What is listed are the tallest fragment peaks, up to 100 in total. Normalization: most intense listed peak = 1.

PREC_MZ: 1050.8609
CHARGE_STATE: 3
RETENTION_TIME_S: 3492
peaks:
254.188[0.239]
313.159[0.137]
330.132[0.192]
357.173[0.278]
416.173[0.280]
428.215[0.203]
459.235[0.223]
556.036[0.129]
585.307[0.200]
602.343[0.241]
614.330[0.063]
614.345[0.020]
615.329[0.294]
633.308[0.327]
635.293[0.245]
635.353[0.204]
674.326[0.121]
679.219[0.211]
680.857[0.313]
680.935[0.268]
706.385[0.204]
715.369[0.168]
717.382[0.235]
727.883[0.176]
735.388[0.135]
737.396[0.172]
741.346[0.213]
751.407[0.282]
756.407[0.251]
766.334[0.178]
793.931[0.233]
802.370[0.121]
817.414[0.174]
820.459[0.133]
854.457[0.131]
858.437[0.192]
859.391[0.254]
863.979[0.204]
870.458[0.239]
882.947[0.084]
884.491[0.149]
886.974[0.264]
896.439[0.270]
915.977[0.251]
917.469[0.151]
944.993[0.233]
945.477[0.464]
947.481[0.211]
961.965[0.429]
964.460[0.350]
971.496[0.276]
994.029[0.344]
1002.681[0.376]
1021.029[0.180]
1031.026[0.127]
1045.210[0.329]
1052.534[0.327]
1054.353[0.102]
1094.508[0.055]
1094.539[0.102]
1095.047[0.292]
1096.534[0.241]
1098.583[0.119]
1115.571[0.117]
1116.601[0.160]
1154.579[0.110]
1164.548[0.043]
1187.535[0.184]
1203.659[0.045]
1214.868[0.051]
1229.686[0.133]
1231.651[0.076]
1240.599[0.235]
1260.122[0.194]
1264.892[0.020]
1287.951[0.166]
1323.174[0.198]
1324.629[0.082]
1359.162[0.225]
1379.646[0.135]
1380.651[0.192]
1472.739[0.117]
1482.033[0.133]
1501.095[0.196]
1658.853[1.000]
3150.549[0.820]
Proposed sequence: FVKDPQTEGIIMIGEIGGTAEEEAAEFIR
Match confidence: very likely
Modifications: none
Calculated monoisotopic mass: 3149.5591 Da
Mass error: +0.6 ppm
Explained intensity: 32%
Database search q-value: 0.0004
From protein: Succinate--CoA ligase [ADP-forming] subunit alpha, mitochondrial (CHLRE_03g193850v5, A8IWJ8)
Organism: Chlamydomonas reinhardtii
Assigned peaks:
1658.853  b15
945.477  b8
961.965  y18^2+
964.460  y8
994.029  b19^2+
633.308  y11^2+
1095.047  y21-17^2+
896.439  y17^2+
756.407  b14-18^2+
635.353  y5
706.385  y6
330.132  int(AEE)
1380.651  y13 isotope
1021.029  b20-17^2+
727.883  b13-18^2+
817.414  y7-18
715.369  b6
917.469  a8
1379.646  y13
802.370  y15-18^2+
1115.571  b10
1094.539  y21-18^2+
1164.548  y10

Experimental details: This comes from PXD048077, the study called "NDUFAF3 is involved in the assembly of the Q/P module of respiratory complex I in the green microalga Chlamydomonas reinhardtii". Species: Chlamydomonas reinhardtii. Sample details: material: purified mitochondria; extract: immunoprecipitation eluate. The protease used was trypsin. The mass spectrometer was Q Exactive.